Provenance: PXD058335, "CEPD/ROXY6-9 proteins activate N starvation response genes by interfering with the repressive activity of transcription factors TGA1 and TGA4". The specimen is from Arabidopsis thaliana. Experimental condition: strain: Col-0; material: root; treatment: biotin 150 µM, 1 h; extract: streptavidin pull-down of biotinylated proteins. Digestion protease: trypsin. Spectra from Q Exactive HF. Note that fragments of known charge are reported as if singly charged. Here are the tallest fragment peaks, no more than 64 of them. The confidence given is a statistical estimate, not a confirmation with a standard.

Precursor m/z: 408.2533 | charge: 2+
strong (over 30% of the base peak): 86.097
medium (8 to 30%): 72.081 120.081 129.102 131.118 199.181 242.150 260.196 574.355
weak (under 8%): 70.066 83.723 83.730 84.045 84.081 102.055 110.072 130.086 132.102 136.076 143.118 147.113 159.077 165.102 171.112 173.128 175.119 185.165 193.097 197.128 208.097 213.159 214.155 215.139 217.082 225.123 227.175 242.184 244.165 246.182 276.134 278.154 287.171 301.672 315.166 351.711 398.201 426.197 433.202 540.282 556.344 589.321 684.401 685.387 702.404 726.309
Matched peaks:
72.081: immonium V
84.045: immonium Q-NH3
84.081: immonium K-NH3
86.097: immonium L/I
129.102: y1-H2O
130.086: y1-NH3
147.113: y1
214.155: a2
225.123: b2-NH3
242.150: b2
242.184: y2-H2O
244.165: y4 2+
260.196: y2
315.166: int(QSV)
351.711: y6 2+
556.344: y5-H2O
574.355: y5
684.401: y6-H2O
685.387: y6-NH3
Top candidate: LQSVQLK 0.40; or LQGSGLKL 0.30; or LQEKGIK 0.15
Neutral mass: 814.492 Da